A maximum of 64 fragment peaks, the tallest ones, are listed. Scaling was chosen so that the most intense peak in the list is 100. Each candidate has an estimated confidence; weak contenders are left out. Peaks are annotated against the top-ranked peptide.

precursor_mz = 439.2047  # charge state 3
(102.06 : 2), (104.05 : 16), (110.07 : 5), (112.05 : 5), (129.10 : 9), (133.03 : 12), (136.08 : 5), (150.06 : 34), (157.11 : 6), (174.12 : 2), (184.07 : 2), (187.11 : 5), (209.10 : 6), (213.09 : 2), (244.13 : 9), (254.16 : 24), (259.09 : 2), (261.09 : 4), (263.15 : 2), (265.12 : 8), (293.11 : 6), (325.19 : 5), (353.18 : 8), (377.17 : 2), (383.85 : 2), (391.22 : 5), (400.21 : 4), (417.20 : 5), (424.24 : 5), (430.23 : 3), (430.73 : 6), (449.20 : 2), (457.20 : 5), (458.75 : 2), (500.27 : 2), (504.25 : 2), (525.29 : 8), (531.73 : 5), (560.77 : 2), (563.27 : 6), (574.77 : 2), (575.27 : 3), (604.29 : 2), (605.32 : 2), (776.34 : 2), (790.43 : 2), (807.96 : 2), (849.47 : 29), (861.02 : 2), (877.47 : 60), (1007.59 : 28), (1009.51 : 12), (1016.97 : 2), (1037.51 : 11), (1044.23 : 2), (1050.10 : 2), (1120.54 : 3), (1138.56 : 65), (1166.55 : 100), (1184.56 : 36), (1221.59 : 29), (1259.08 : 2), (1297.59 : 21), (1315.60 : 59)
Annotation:
1166.55 → b10
1138.56 → a10
1315.60 → precursor
150.06 → y1
254.16 → b2
104.05 → imm M
1009.51 → a9
1037.51 → b9
563.27 → b5
187.11 → b3-H2O++
424.24 → b7++
531.73 → y9++
110.07 → imm H
391.22 → b3
261.09 → y2-H2O
575.27 → b10-NH3++
430.23 → b4-H2O
377.17 → y6++
102.06 → imm E
574.77 → b10-H2O++
458.75 → b8-H2O++
Match: RPHGDRKSCEM
Match probability: 99%
Mods: none | Calculated mass: 1314.5921 Da | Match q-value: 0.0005 | Source protein: Exosome complex component RRP41 (EXOSC4, Q9NPD3) | Organism: Homo sapiens | Precursor neutral mass: 1314.592 Da

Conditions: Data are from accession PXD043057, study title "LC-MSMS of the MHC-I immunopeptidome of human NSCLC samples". This one is from Homo sapiens. Sample details: material: lung tumor tissue; clinical group: non-small cell lung carcinoma; extract: MHC class I immunoprecipitation (W6/32), eluted peptides. Was there a digestion step? No, the peptides were measured without protease treatment. Which instrument? orbitrap.